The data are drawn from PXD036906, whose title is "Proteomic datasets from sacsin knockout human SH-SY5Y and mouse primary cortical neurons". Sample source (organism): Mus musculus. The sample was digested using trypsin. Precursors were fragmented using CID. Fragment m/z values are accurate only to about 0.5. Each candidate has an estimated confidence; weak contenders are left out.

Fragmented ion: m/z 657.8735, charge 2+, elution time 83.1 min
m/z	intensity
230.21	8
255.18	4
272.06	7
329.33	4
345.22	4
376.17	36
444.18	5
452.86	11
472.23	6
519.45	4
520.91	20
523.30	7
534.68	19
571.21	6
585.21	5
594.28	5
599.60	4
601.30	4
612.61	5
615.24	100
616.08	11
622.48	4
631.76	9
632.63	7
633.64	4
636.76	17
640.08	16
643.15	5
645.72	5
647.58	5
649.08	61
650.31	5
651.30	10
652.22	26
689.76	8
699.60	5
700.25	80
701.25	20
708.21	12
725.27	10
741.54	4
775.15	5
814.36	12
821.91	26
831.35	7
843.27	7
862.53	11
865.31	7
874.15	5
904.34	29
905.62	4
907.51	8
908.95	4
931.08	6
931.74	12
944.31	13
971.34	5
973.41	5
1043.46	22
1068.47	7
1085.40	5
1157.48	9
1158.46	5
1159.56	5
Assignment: [TMT6plex]-NQIDMLVPR
Match probability: 99%
Chemical formula: C54[13C]4H100N15[15N]O16S; Intensity explained: 45%; Backbone bonds with an ion: 7 of 8; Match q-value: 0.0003; From protein: Mitofusin-2 (Mfn2, Q80U63); Protein positions: 511-519; Taxon: Mus musculus; Observed mass: 1313.732 Da
Assignments:
- 272.06: y2
- 615.24: y5
- 843.27: y7
- 971.34: y8
- 472.23: b2
- 585.21: b3
- 700.25: b4
- 831.35: b5
- 944.31: b6
- 1043.46: b7
- 255.18: y2-NH3
- 814.36: b5-NH3
- 444.18: a2
- 649.08: p-H2O^2
- 616.08: y5+i
- 701.25: b4+i